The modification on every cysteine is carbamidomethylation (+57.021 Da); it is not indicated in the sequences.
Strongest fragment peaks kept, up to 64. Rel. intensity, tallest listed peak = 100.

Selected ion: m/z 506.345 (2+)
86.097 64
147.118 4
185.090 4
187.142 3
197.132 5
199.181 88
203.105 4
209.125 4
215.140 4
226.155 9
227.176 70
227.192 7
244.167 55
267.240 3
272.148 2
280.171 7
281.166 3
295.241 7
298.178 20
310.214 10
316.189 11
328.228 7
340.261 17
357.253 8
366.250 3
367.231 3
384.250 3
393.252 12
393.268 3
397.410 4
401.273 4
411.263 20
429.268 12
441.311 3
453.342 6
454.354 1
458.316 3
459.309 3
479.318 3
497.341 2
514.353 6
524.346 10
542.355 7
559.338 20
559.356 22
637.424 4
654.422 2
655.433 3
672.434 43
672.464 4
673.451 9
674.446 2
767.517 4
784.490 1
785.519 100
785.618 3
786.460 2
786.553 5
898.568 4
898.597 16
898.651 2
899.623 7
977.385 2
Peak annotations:
- 244.167: y(2) +PK
- 357.253: y(3) +L
- 559.338: y(5) +TT
- 280.171: y(5)^2
- 672.434: y(6) +L
- 785.519: y(7) +L
- 393.268: y(7)^2
- 898.597: y(8) +L
- 227.176: b(2) +IL
- 340.261: b(3) +L
- 453.342: b(4) +L
- 655.433: b(6) +TT
- 226.155: y(2)-18
- 654.422: y(6)-18
- 767.517: y(7)-18
- 384.250: y(7)-18^2
- 637.424: b(6)-18
- 199.181: a(2)
- 497.341: parent-18^2
- 203.105: TT internal
- 215.140: LT internal
- 298.178: LTT-18 internal
- 316.189: LTT internal
- 441.311: LLLT internal
- 86.097: imm. L/I
First choice: ILLLTTLPK, almost certain, 99%
Modifications: none
Formula: C49H90N10O12
Monoisotopic mass: 1010.6740 Da
Share of listed intensity explained: 73%
Observed mass: 1010.675 Da

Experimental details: This one is from Schistosoma haematobium. Conditions of this sample: run type: fraction series; strain: Egyptian strain; extract: OFFGEL fraction, trypsin digest; fraction: 22. Proteolysis was carried out with trypsin. For these measurements the instrument was TripleTOF 5600.